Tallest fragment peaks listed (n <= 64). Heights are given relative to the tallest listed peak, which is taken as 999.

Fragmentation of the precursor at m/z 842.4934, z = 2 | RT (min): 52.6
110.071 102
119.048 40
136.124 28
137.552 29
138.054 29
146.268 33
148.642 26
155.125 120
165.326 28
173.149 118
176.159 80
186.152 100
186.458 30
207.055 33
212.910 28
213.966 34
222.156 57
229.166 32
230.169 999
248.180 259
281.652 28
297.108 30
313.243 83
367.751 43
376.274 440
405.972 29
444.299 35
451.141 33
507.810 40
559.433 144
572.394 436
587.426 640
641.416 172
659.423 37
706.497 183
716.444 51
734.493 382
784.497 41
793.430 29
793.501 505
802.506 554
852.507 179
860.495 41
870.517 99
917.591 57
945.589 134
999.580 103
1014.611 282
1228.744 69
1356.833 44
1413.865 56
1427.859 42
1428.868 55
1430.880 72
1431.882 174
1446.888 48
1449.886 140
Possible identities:
* (tmt)-K(tmt)FPNS(ph)PVK(tmt) | 99%
Modifications: a TMT 6/10/11-plex tag on the N-terminus, a TMT 6/10/11-plex tag on K1, phosphorylation on S5 and a TMT 6/10/11-plex tag on K8 | Molecular formula: C67[13C]12H130N14[15N]3O20P | Precursor error: -0.4 ppm | Cleavages seen: 5 of 7 | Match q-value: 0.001 | Protein match: Terminal uridylyltransferase 4 (TUT4, Q5TAX3) | Protein positions: 100-107 | Species: Homo sapiens | Observed mass: 1682.972 Da | Residues whose order the peaks leave open: P3-N4, P6-V7
Fragment matches: 230.17: intact tag | 376.27: y1 | 507.81: b5-H3PO4++ | 559.43: a1 | 572.39: y3 | 587.43: b1 | 641.42: y4-H3PO4 | 706.50: a2 | 734.49: b2 | 793.50: precursor-H3PO4++ | 852.51: y6-H3PO4 | 917.59: a4 | 945.59: b4 | 999.58: y7-H3PO4 | 1014.61: b5-H3PO4

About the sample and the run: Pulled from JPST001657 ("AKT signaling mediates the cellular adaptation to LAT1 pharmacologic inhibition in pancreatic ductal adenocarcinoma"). organism=Homo sapiens. Cell lysates digested, labelled with tandem mass tags, phosphopeptides enriched by immobilized metal affinity chromatography (stepwise elution fractions); LC-MS/MS on a Q Exactive with MS2-based TMT quantitation. Digestion: trypsin. The mass spectrometer used for acquisition was Q Exactive.